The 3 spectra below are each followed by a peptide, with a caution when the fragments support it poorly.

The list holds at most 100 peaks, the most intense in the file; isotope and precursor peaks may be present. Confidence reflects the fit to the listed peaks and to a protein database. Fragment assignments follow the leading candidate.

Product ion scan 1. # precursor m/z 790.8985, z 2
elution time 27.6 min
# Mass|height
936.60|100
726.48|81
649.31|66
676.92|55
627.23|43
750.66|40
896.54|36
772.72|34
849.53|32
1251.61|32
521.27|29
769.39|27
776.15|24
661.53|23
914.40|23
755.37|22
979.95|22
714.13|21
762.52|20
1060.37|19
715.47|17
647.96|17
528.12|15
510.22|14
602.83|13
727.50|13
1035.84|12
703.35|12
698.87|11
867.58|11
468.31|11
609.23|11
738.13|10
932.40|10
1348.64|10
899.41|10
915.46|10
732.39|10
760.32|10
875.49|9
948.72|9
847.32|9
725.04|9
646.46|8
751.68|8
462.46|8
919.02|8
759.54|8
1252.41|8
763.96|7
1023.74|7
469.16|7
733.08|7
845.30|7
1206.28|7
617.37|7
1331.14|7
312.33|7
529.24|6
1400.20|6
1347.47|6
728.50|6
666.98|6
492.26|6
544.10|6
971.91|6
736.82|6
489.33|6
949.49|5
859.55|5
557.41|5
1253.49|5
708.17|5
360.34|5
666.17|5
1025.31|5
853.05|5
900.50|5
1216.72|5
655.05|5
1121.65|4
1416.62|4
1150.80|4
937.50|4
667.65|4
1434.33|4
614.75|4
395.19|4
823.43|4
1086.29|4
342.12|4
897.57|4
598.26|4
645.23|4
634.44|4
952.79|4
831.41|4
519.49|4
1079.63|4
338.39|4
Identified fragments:
* 521.27 = y4
* 649.31 = y5 +Q
* 762.52 = y6 +I
* 849.53 = y7 +S
* 936.60 = y8 +S
* 1251.61 = y11 +TDV
* 726.48 = y13²⁺ +TV
* 645.23 = b6
* 732.39 = b7 +S
* 932.40 = b9 +SI
* 1060.37 = b10 +Q
* 831.41 = y7-H2O
* 528.12 = b5-H2O
* 627.23 = b6-H2O
* 914.40 = b9-H2O
* 1416.62 = b13-H2O
* 529.24 = b5-H2O M+1
* 915.46 = b9-H2O M+1
* 937.50 = y8 M+1
* 1252.41 = y11 M+1
Top hit: ETVTDVSSIQC(+71.04)LSK
Reliability: medium, 75%
Precursor neutral mass: 1579.782 Da

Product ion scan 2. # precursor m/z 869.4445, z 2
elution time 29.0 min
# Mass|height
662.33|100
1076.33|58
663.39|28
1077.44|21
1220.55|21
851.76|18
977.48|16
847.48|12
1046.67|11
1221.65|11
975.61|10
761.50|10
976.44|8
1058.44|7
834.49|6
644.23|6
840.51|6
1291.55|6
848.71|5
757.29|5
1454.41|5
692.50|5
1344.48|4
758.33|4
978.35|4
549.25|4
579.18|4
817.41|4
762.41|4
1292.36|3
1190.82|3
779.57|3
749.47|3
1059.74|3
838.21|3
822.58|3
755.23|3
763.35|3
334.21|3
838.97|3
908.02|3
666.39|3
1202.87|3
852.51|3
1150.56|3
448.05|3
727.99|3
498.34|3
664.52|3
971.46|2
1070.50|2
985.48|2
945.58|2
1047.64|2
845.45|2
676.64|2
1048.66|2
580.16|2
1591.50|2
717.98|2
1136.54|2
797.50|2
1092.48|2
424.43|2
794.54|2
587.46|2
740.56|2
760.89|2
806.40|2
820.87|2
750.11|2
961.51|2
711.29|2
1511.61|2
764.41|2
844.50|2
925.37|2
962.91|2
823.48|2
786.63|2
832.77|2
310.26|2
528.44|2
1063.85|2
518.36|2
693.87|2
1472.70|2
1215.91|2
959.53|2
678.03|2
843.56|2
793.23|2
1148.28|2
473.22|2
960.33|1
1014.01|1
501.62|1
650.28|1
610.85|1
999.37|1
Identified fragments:
* 662.33 = y6
* 761.50 = y7 +V
* 975.61 = y9 +VD
* 1046.67 = y10 +A
* 1220.55 = y11 +C(+71.04)
* 1291.55 = y12 +A
* 727.99 = y13²⁺ +Y
* 692.50 = b6
* 977.48 = b9 +AVD
* 1076.33 = b10 +V
* 644.23 = y6-H2O
* 1058.44 = b10-H2O
* 834.49 = a8
* 663.39 = y6 M+1
* 762.41 = y7 M+1
* 976.44 = y9 M+1
* 978.35 = b9 M+1
* 1047.64 = y10 M+1
* 1077.44 = b10 M+1
* 1221.65 = y11 M+1
* 1292.36 = y12 M+1
Top hit: IAVYAC(+71.04)AVDVPSTETK
Reliability: fairly high, 90%
Modified residues: propionamide on C6 | Chemical formula: C76H124N18O26S | Intensity explained: 61% | Backbone bonds with an ion: 7 of 15 | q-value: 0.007 | Precursor neutral mass: 1736.874 Da

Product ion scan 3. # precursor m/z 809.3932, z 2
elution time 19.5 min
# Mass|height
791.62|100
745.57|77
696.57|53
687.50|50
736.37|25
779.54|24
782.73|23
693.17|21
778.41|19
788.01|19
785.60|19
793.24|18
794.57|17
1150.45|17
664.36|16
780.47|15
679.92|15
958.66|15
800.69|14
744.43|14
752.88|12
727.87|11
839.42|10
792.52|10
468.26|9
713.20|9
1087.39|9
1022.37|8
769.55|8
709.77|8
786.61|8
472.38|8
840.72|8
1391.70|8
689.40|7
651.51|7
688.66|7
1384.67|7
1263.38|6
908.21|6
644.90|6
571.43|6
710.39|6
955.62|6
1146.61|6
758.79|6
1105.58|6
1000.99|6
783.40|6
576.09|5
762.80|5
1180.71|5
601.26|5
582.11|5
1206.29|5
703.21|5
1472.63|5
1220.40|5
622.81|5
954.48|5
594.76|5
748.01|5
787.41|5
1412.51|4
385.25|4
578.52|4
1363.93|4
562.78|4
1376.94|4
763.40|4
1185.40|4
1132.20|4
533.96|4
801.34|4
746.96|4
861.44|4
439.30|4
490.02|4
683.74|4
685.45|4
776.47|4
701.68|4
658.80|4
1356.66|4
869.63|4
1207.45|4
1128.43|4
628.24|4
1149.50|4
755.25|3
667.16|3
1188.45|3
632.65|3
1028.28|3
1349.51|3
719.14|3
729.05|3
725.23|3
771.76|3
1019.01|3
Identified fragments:
* 468.26 = y4
* 710.39 = y6 +NK
* 839.42 = y7 +E
* 954.48 = y8 +D
* 1105.58 = y9 +E(+21.98)
* 1391.70 = y12 +GQT
* 696.57 = y12²⁺
* 752.88 = y13²⁺ +I
* 664.36 = b6
* 1022.37 = b9 +DEN
* 1150.45 = b10 +K
* 1384.67 = b12 +SF
* 736.37 = b13²⁺ +S
* 1087.39 = y9-H2O
* 1188.45 = y10-H2O
* 687.50 = y12-H2O²⁺
* 1356.66 = a12
* 800.69 = parent-H2O²⁺
Top hit: IIGQTEDENKSFSK plus a sodium ion in place of a proton (+21.982 Da), site not determined
Reliability: fairly high, 90%
Precursor neutral mass: 1616.772 Da

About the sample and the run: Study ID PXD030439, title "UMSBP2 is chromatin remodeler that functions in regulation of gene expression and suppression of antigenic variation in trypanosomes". The sample was prepared from Trypanosoma brucei. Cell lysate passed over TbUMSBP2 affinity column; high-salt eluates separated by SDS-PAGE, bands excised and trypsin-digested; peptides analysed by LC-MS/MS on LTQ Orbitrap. The proteins underwent trypsin digestion. Spectra from LTQ Orbitrap, fragmentation method CID. Low-resolution MS/MS; allow 0.5 m/z on fragment masses.